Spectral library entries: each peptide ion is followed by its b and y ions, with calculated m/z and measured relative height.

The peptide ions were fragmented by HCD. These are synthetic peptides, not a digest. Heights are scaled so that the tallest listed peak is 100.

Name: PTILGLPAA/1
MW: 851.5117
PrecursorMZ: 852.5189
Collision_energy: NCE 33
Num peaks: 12
161.092 4 y2
199.108 44 b2
258.145 88 y3
312.192 77 b3
371.229 16 y4
425.276 28 b4
428.250 2 y5
482.297 100 b5
541.334 5 y6
595.381 67 b6
692.434 5 b7
763.471 4 b8

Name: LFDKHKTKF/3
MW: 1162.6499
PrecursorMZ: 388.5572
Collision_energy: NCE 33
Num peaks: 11
166.086 91 y1
294.181 46 y2
330.695 26 y5²⁺
394.742 50 y6²⁺
395.229 47 y3
452.256 95 y7²⁺
523.324 60 y4
525.790 82 y8²⁺
660.383 100 y5
788.478 16 y6
903.505 37 y7

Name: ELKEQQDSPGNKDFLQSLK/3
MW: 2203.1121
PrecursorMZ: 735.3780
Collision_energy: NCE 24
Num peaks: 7
623.843 43 y11²⁺
667.359 100 y12²⁺
850.467 14 y7
852.931 29 y15²⁺
871.416 29 b7
917.453 57 y16²⁺
981.500 29 y17²⁺